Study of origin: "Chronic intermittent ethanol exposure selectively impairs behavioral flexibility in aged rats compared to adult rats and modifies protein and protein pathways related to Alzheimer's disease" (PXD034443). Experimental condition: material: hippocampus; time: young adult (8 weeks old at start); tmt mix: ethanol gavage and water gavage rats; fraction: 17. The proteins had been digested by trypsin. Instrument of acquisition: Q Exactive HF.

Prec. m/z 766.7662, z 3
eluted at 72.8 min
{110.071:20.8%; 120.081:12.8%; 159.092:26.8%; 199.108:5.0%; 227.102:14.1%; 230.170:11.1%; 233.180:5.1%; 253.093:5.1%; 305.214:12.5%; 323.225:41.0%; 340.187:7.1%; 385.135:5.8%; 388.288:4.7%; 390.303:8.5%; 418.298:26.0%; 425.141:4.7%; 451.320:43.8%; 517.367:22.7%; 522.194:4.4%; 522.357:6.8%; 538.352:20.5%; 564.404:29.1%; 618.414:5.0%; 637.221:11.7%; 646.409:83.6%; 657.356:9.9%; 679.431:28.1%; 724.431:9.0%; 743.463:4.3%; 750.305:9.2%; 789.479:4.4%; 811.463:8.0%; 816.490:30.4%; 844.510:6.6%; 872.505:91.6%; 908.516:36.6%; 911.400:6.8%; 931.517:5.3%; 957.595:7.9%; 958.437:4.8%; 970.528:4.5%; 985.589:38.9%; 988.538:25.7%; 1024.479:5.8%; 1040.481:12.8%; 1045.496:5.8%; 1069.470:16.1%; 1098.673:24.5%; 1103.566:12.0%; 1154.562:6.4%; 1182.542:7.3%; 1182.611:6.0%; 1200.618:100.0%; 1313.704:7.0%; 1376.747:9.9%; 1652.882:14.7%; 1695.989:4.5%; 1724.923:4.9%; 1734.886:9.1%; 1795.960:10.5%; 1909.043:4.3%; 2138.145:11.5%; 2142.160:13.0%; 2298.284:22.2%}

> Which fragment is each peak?
451.32 = y1, 564.40 = y2, 679.43 = y3, 816.49 = y4, 931.52 = y5, 988.54 = y6, 1103.57 = y7, 1200.62 = y8, 1313.70 = y9, 657.36 = y9++, 1652.88 = y12, 418.30 = b1, 517.37 = b2, 646.41 = b3, 743.46 = b4, 872.51 = b5, 985.59 = b6, 1098.67 = b7, 1734.89 = b13, 970.53 = y6-H2O, 1182.61 = y8-H2O, 390.30 = a1, 618.41 = a3, 844.51 = a5, 957.60 = a6, 2298.28 = parent, 199.11 = internal-EP-CO, 227.10 = internal-EP, 253.09 = internal-DH, 340.19 = internal-PEI, 385.14 = internal-PDGD, 425.14 = internal-DGDH, 522.19 = internal-PDGDH, 637.22 = internal-PDGDHD, 110.07 = immonium H, 305.21 = cleaved tag

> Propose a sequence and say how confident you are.
1. [TMTpro]-IVEPEILPDGDHDLK[TMTpro], 99%

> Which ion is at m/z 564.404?
The m/z 564.404 peak is y2, meaning the last 2 residues (LK), charge 1+.

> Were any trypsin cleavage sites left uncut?
None present.

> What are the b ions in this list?
b1, b2, b3, b4, b5, b6, b7 and b13.